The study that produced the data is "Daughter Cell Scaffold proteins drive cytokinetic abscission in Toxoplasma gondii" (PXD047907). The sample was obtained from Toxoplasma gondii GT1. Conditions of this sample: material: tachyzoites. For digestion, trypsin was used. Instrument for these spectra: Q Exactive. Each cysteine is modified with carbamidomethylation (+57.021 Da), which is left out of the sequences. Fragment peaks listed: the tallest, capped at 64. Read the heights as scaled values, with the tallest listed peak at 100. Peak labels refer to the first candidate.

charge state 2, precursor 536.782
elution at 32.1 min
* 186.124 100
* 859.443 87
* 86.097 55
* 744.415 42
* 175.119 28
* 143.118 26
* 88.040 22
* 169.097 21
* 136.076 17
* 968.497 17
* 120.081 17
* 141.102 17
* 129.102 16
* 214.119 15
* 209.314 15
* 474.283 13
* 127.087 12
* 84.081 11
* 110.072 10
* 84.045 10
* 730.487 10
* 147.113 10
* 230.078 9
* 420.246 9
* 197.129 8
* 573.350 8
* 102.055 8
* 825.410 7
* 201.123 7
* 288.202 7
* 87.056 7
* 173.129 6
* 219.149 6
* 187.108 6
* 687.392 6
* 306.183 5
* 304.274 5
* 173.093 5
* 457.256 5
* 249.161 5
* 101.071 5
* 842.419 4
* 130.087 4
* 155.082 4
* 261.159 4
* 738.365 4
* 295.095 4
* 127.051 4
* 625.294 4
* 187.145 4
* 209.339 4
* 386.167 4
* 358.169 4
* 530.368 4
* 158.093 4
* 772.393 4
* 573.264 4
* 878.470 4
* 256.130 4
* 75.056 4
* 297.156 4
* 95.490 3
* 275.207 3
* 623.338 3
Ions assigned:
* 86.097 = Imm-L/I
* 87.056 = a1
* 88.040 = Imm-D
* 158.093 = y1-NH3
* 175.119 = y1
* 186.124 = a2
* 214.119 = b2
* 288.202 = y2
* 386.167 = b4
* 457.256 = y3-NH3
* 474.283 = y3
* 573.350 = y4
* 687.392 = y5
* 744.415 = y6
* 842.419 = y7-NH3
* 859.443 = y7
Interpretation: NVDGNVWIR (secure)
Modified residues: none
Monoisotopic mass: 1071.5461 Da
Bonds covered: 7 of 8
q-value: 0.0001
From protein: Splicing factor, CC1 family protein (TGGT1_312530, S7W8F0)
Position in protein: 586-594
Order not fixed by the main ion series: N1-V2